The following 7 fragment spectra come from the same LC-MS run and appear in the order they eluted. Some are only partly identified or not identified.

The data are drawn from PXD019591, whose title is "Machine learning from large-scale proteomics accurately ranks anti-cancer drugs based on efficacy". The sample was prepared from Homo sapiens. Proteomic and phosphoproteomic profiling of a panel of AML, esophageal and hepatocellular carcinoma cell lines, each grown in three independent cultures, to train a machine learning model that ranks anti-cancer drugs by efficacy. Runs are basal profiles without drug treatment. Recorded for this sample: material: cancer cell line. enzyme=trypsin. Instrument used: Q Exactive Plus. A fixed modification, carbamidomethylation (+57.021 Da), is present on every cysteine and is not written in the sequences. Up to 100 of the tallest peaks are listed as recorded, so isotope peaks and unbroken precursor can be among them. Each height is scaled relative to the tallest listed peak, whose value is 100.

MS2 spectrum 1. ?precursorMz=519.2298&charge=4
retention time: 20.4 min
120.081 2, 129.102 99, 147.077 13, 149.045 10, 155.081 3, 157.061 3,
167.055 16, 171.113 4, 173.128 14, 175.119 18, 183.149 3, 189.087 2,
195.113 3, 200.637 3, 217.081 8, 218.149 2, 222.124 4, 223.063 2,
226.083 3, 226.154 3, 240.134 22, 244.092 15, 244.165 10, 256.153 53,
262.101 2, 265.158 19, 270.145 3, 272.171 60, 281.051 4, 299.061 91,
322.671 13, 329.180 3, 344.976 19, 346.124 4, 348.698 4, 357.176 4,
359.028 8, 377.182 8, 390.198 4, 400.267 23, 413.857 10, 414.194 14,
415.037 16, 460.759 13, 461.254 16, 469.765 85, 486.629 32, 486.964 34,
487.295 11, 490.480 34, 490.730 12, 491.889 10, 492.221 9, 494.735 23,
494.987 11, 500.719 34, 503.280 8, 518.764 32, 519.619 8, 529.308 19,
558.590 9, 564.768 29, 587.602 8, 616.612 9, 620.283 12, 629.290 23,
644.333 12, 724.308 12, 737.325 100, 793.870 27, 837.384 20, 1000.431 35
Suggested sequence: KSSSISEEKGDS[Phospho]DDEKPR
Est. probability: 0.99
Alternatives: none
Matched intensity: 44%; Protein's organism: Homo sapiens; Neutral mass: 2072.890 Da
What each peak is:
737.325: y13-H3PO4++
272.171: y2
256.153: y4-H2O++
1000.431: y9-H3PO4
500.719: y9-H3PO4++
564.768: y10-H3PO4++
793.870: y14-H3PO4++
400.267: y3
494.735: precursor-H3PO4++++
629.290: y11-H3PO4++
837.384: y15-H3PO4++
265.158: y4++
529.308: y4
175.119: y1
244.092: int(SSS-H2O)
322.671: y5++
644.333: y5
724.308: b14-H3PO4++
494.987: precursor-H3PO4++++ M+1
503.280: b5
217.081: int(SE)
390.198: b4
346.124: int(SEE)
200.637: y3++
226.154: int(KP)
189.087: int(SE-CO)
262.101: int(SSS)

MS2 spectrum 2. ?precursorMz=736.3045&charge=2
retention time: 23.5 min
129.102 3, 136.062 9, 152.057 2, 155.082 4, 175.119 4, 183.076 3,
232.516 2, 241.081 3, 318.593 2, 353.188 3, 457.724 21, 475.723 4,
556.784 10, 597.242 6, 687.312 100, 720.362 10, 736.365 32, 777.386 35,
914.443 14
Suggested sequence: S[Phospho]MTSAHGSASVNSR
Est. probability: 0.55
Alternatives: SMTS[Phospho]AHGSASVNSR (0.20); SMT[Phospho]SAHGSASVNSR (0.20)
Protein's organism: Homo sapiens; Neutral mass: 1470.594 Da
What each peak is (best match):
687.312: precursor-H3PO4++
777.386: y8
457.724: y9++
914.443: y9
720.362: y7
597.242: b6-H3PO4
175.119: y1

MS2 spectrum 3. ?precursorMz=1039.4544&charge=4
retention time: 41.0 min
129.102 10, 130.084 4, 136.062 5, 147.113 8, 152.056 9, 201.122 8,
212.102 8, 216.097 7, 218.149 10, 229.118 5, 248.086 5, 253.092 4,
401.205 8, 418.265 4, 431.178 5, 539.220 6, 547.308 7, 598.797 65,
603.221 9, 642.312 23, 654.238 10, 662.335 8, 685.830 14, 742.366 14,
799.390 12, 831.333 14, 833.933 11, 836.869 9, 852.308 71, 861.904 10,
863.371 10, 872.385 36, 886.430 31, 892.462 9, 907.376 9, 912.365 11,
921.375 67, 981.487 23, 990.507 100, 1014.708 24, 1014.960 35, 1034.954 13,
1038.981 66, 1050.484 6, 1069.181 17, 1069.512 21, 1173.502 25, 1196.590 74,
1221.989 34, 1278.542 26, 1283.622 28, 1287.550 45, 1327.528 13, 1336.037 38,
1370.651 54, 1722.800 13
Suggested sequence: NTADHDES[Phospho]PPRTPTGNAPSSESDIDISSPNVSHDESIAK
Est. probability: 0.80
Alternatives: NTADHDESPPRT[Phospho]PTGNAPSSESDIDISSPNVSHDESIAK (0.10)
Protein's organism: Homo sapiens; Neutral mass: 4153.788 Da
What each peak is (best match):
1196.590: y11
852.308: b8-H3PO4
921.375: b17++
598.797: y11++
1370.651: y13
1287.550: b25-H3PO4++
872.385: b17-H3PO4++
1014.960: precursor-H3PO4++++
886.430: y8
1283.622: y12
1173.502: b23-H3PO4++
642.312: y12++
1069.512: y31+++ M+1
1069.181: y31+++
742.366: y14++
685.830: y13++
1327.528: b25-H2O++
1034.954: precursor-H2O++++
799.390: y7
912.365: b17-H2O++
129.102: y1-H2O
218.149: y2
836.869: b16-H3PO4++
603.221: int(PSSESD)
212.102: int(PN)
662.335: y6
147.113: y1
401.205: int(ESIA)
201.122: y2-NH3
547.308: y5
216.097: b2
539.220: b5
431.178: int(SDID)
229.118: int(DI)
418.265: y4
253.092: int(DH)
130.084: y1-NH3

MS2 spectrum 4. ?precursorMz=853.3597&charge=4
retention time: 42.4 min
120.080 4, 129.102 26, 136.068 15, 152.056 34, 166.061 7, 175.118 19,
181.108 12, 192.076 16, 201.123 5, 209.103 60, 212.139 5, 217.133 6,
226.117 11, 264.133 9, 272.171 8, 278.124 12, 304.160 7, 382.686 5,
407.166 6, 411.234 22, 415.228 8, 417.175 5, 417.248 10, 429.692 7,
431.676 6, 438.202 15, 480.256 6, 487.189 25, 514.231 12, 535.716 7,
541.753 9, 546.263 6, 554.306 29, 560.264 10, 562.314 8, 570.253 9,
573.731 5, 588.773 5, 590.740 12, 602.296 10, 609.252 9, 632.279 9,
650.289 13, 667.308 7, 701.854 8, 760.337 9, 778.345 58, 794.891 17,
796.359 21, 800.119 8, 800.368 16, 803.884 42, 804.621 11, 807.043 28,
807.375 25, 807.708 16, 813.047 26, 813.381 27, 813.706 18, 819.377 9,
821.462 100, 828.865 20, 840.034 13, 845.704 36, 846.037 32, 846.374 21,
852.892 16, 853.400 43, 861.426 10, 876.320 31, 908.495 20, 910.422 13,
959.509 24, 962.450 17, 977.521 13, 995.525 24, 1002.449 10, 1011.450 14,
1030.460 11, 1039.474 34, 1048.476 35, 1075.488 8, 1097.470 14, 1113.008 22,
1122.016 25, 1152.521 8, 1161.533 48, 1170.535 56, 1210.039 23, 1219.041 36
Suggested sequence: AHS[Phospho]EKDQPPFGDSDDS[Phospho]VEADKSSPGIHLER
Est. probability: 0.55
Alternatives: AHS[Phospho]EKDQPPFGDSDDSVEADKS[Phospho]SPGIHLER (0.35); AHS[Phospho]EKDQPPFGDSDDSVEADKSS[Phospho]PGIHLER (0.05)
Protein's organism: Homo sapiens; Neutral mass: 3409.410 Da
What each peak is (best match):
821.462: y7
209.103: b2
778.345: b7-H3PO4
1170.535: y22-H3PO4++
845.704: y23+++
1048.476: y20-H3PO4++
846.037: y23+++ M+1
876.320: b7
554.306: y4
1122.016: y21-H3PO4++
487.189: b8++
995.525: y9
411.234: y7++
846.374: y23+++ M+2
828.865: precursor-H3PO4++++
908.495: y8
175.118: y1
962.450: y18-H3PO4++
438.202: b8-H3PO4++
1097.470: y20++
1011.450: y18++
910.422: y16++
650.289: b6-H3PO4
977.521: y9-H2O
514.231: int(PPFGD)
278.124: b3-H3PO4
181.108: a2
226.117: int(QP)
560.264: b10-H3PO4++
861.426: y16-H3PO4++
1002.449: y18-H2O++
417.248: y3
609.252: b10++
562.314: y10++
535.716: b9++
304.160: y2
480.256: y13+++
407.166: b4-H3PO4
588.773: b11-H3PO4++
417.175: int(PFGD)
120.080: imm(F)

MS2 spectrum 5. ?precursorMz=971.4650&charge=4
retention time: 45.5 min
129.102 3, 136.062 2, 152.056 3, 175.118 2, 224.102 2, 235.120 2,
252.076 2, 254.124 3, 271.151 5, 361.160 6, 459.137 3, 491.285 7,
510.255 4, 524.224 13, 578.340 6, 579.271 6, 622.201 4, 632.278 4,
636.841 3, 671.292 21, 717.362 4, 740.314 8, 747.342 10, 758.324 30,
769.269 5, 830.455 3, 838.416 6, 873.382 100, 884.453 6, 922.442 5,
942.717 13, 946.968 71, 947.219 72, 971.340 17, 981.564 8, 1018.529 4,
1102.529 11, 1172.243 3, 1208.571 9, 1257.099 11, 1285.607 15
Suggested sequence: NRPPLPAGTNS[Phospho]KGPPDFSSDEEREPTPVLGSGAAAAGR
Est. probability: 0.70
Alternatives: NRPPLPAGT[Phospho]NSKGPPDFSSDEEREPTPVLGSGAAAAGR (0.15)
Protein's organism: Homo sapiens; Neutral mass: 3881.831 Da
What each peak is (best match):
947.219: precursor-H3PO4++++ M+1
946.968: precursor-H3PO4++++
1285.607: y26++
1102.529: y22++
1257.099: y25++
1208.571: y24++
884.453: y18++
578.340: b5
271.151: b2
717.362: y9
636.841: b13-H3PO4++
254.124: b2-NH3
175.118: y1

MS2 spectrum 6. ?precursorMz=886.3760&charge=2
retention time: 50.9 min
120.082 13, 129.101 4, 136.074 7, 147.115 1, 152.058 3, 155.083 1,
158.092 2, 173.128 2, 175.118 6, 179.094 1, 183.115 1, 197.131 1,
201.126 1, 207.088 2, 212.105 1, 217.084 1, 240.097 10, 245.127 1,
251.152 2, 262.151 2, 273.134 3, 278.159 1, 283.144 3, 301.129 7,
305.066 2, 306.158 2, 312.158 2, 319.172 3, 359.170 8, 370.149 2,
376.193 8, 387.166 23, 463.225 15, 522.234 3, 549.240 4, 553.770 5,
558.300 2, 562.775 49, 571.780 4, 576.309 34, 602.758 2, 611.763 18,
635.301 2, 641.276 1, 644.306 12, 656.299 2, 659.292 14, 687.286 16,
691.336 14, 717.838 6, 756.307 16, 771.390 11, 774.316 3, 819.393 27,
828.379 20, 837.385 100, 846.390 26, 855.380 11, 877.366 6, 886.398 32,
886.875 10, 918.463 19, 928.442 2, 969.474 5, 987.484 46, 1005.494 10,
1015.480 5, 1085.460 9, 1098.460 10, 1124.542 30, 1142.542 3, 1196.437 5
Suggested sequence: [Gln->pyro-Glu]-QQFYHS[Phospho]VQDLSGGSR
Est. probability: 0.99
Alternatives: none
Matched intensity: 76%; Protein's organism: Homo sapiens; Neutral mass: 1770.737 Da
What each peak is:
837.385: precursor-H3PO4++
562.775: y11-H3PO4++
987.484: y10-H3PO4
576.309: y6
1124.542: y11-H3PO4
819.393: y8
387.166: b3
918.463: y9
611.763: y11++
687.286: b5
756.307: b6-H3PO4
463.225: y5
691.336: y7
659.292: a5
120.082: imm(F)
644.306: y12-H3PO4++
855.380: b7-H3PO4
1098.460: b9-H3PO4
240.097: b2
1085.460: y10
376.193: y4
359.170: a3
136.074: imm(Y)
301.129: int(YH)
175.118: y1
877.366: precursor-H2O++
717.838: y13-H3PO4++
1196.437: b9
273.134: int(YH-CO)
319.172: y3
558.300: y6-H2O
602.758: y11-H2O++
158.092: y1-NH3
262.151: y2
305.066: int(HS[Phospho])
212.105: a2
245.127: y2-NH3

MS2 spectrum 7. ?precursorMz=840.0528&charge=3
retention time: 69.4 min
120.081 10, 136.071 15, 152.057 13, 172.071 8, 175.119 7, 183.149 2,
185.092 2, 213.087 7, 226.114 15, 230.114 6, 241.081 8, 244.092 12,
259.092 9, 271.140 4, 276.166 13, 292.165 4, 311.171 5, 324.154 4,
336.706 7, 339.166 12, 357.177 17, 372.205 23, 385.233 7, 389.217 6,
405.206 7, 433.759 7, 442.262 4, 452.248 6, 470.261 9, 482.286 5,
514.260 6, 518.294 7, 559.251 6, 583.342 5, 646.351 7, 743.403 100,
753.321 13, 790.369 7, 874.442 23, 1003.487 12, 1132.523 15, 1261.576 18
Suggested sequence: ENLLIGSTS[Phospho]YVEEEMPQIETR
Est. probability: 0.35
Alternatives: ENLLIGS[Phospho]TSYVEEEMPQIETR (0.30); ENLLIGSTSY[Phospho]VEEEMPQIETR (0.15); ENLLIGST[Phospho]SYVEEEMPQIETR (0.15)
Protein's organism: Homo sapiens; Neutral mass: 2517.137 Da
What each peak is (best match):
743.403: y6
372.205: y6++
874.442: y7
1261.576: y10
357.177: b3
1132.523: y9
276.166: y2
1003.487: y8
244.092: b2
339.166: b3-H2O
470.261: b4
259.092: int(EE)
241.081: int(EE-H2O)
518.294: y4
405.206: y3
175.119: y1
646.351: y5
452.248: b4-H2O
583.342: b5
442.262: a4